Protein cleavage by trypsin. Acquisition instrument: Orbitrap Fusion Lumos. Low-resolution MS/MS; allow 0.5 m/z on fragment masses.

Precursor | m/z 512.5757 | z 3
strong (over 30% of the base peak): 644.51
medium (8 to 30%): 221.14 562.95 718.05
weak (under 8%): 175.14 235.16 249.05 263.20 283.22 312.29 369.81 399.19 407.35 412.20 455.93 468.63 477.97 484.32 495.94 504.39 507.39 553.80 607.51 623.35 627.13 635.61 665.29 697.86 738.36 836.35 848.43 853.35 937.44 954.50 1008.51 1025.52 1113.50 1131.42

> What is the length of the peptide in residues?
The peptide is 12 residues long.

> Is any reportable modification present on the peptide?
No reportable modification.

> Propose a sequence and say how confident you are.
TFYVATDDYRER
Match confidence: 0.99
Other possibilities: -

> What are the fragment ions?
[(644.51, "y10(2+)"), (562.95, "y9(2+)"), (221.14, "a2"), (718.05, "y11(2+)"), (312.29, "y4(2+)"), (249.05, "b2"), (1008.51, "y8-NH3"), (477.97, "y7(2+)"), (1025.52, "y8"), (623.35, "y4"), (853.35, "y6")]

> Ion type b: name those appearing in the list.
b2.

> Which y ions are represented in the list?
y4, y6, y7, y8, y9, y10 and y11.

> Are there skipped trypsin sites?
Missed cleavage count: 1; located after R10.